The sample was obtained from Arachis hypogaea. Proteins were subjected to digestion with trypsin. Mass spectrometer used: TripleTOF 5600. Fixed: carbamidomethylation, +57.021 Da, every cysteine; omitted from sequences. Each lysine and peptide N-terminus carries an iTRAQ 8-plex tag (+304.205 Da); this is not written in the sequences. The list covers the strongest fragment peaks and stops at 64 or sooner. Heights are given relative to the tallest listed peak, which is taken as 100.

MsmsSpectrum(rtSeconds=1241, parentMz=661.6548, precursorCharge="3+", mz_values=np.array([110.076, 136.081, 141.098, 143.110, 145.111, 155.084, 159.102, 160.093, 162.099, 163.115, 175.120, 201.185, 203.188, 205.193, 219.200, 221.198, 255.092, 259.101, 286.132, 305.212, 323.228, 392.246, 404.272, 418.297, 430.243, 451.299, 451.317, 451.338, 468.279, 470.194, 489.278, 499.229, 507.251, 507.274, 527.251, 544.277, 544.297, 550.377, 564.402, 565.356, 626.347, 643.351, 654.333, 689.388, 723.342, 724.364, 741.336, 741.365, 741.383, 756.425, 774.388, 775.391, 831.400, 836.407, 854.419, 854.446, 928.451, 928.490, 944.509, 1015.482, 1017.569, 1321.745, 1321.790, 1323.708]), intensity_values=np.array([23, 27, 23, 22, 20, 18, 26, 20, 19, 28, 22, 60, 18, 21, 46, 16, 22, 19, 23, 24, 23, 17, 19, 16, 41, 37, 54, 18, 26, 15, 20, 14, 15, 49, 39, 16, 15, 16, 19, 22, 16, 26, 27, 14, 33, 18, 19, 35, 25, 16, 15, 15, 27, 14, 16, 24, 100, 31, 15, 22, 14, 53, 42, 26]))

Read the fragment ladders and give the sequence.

The neutral mass of the precursor (m/z 661.6548, 3+) is 1981.943 Da.

For the y series, read from the C-terminus and start from water plus a proton (19.018):
y1 175.120: +156.102 = R
y? 430.243: +255.123 = an unread stretch
y? 544.277: +114.034 = N
y? 643.351: +99.074 = V
y? 774.388: +131.037 = M
y? 831.400: +57.012 = G
y? 928.451: +97.051 = P
y? 1015.482: +87.031 = S
Final y -> MH+: 967.47 = an unread stretch

The b series goes from the N-terminus, and its starting value is a proton (1.007):
b1 392.246: +391.239 = S with the terminal +304.21
b2 507.274: +115.028 = D
b3 654.333: +147.059 = F
b4 741.365: +87.032 = S
b5 854.446: +113.081 = L/I

The complement of y 1015.482 lies 114.03 from b 854.446: N

Putting the steps together: SDFSLNSPGMVN[gap 255.123]R. This is not a full sequence. Leu and Ile weigh the same, so both are written L.

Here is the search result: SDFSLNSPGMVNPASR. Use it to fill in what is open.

The gap of 255.123 is PAS, calculated 255.122.
Whole peptide: calculated 1981.983 Da, measured 1981.943.

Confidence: 0.99
Explained peaks:
175.120 → y1 +R
430.243 → y4 +PAS
544.277 → y5 +N
643.351 → y6 +V
774.388 → y7 +M
831.400 → y8 +G
928.451 → y9 +P
1015.482 → y10 +S
392.246 → b1 +S
507.274 → b2 +D
654.333 → b3 +F
741.365 → b4 +S
854.446 → b5 +L
527.251 → y5-NH3
723.342 → b4-H2O
626.347 → a3
499.229 → int(PGMVN)
305.212 → tag ion
775.391 → y7 13C